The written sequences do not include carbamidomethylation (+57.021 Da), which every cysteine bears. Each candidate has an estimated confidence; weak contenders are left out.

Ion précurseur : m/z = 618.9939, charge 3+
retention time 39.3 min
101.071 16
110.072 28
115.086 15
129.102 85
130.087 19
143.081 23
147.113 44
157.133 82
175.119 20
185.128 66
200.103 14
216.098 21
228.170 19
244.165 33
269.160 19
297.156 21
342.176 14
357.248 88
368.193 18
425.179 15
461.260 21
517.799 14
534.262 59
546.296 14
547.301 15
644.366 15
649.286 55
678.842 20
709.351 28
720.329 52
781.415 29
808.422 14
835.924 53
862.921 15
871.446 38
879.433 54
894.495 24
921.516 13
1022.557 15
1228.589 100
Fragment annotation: imm Q 101.07, a2 157.13, y1 175.12, b2 185.13, int. SQ 216.10, int. VK 228.17, y5 534.26, y6 649.29, y13++ 678.84, y7 720.33, y17++ 835.92, y18-NH3++ 862.92, y18++ 871.45, b11 1022.56, y12 1228.59
Top hit: IAGGTVKPSPNLADGSQSR [very strong]
Mods: none
Theoretical neutral mass: 1853.9595 Da
Mass error: +0.2 ppm
Bonds covered: 9 of 18
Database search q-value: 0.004
Source protein: Rhodanese domain-containing protein (AXG93_2817s1230, A0A176W2N4)
Species: Marchantia polymorpha
Precursor neutral mass: 1853.960 Da
Peptide ends: one end was not made by the enzyme
Order taken from the database: G3-V6, P8-N11, G15-S18

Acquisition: The specimen is from Marchantia polymorpha. Conditions of this sample: run type: fraction series; material: thallus with rhizoids; pooled conditions: Tak-1, Tak-2, Mpfer-1, Mpmri-1; extract: strong cation exchange fractionation; fraction: SCX fraction 7. Cleaved with trypsin. Recorded with HCD fragmentation (instrument: Q Exactive Plus).